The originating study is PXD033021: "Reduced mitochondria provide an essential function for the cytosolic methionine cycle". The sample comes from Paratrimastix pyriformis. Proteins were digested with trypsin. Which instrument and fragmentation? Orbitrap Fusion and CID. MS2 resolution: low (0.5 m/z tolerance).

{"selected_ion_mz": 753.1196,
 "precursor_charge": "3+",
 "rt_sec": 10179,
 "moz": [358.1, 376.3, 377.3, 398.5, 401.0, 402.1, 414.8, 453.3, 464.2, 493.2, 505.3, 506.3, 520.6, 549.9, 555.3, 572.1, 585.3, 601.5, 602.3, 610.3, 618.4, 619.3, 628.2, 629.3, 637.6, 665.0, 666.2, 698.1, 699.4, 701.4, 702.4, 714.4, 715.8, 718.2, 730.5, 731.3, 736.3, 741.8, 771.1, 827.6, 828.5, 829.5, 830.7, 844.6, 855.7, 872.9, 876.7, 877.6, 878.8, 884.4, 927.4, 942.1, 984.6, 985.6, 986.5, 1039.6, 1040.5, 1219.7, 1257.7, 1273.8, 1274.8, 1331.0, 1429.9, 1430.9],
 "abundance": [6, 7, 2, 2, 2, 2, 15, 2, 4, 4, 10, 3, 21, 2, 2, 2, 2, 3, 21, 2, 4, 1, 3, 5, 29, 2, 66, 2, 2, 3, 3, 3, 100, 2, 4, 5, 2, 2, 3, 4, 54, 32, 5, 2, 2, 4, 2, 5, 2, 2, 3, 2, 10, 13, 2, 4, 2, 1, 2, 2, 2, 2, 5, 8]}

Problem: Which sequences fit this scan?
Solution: [+229.1629]-GIPALNMIYAGVPLLEK[+229.1629] - confident, 99%

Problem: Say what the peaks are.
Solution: y1 (376.3) | y1 isotope (377.3) | y5 2+ (414.8) | y2 (505.3) | y2 isotope (506.3) | b8 2+ (520.6) | b9 2+ (602.3) | y3 (618.4) | y3 isotope (619.3) | b10 2+ (637.6) | b11 2+ or y10 2+ (666.2) | y4-NH3 (714.4) | b12 2+ (715.8) | y5 (828.5) | y5 isotope (829.5) | y6 (927.4) | y7 (984.6) | b8 (1039.6) | b8 isotope (1040.5) | b10 (1273.8) | b12 (1429.9)

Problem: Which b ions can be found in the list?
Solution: b8, b9, b10 and b12.

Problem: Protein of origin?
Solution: protein-tyrosine-phosphatase (PAPYR_3246, A0ABQ8UN49), residues 1442 to 1458.

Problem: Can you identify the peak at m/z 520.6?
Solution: The peak at m/z 520.6 is b8 2+: the first 8 residues (GIPALNMI), charge 2+.